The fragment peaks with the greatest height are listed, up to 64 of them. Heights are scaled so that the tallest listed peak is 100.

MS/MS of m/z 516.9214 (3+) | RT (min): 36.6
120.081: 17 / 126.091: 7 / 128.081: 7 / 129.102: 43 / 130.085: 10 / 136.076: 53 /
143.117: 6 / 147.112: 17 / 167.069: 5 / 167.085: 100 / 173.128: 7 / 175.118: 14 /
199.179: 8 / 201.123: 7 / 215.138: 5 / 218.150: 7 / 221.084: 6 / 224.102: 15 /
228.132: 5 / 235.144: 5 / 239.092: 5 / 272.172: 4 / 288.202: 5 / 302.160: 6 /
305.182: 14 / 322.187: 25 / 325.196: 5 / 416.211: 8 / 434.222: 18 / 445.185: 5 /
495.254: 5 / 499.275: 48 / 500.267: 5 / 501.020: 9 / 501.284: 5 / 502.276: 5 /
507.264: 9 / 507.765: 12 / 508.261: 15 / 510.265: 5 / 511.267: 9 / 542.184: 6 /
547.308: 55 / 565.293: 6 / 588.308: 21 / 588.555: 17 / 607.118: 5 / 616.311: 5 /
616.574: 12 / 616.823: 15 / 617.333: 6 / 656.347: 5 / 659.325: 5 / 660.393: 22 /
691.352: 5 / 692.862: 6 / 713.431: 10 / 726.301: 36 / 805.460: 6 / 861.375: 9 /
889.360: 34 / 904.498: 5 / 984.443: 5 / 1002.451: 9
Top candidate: ALHDSSDYLLESAK
Confidence: firm
Formula: C67H105N17O25; Explained intensity: 43%; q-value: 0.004; Precursor neutral mass: 1547.742 Da
Assignments:
129.102 → y1-H2O
130.085 → y1-NH3
136.076 → Imm-Y
147.112 → y1
201.123 → y2-NH3
218.150 → y2
305.182 → y3
322.187 → b3
416.211 → y4-H2O
434.222 → y4
445.185 → b8^2
547.308 → y5
660.393 → y6
726.301 → b7
861.375 → a8
889.360 → b8
984.443 → b9-H2O
1002.451 → b9

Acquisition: This sample is of Homo sapiens origin. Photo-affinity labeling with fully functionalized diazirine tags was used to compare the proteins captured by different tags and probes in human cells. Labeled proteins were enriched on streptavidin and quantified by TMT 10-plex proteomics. Digestion: trypsin. Setup: Orbitrap Fusion Lumos, HCD.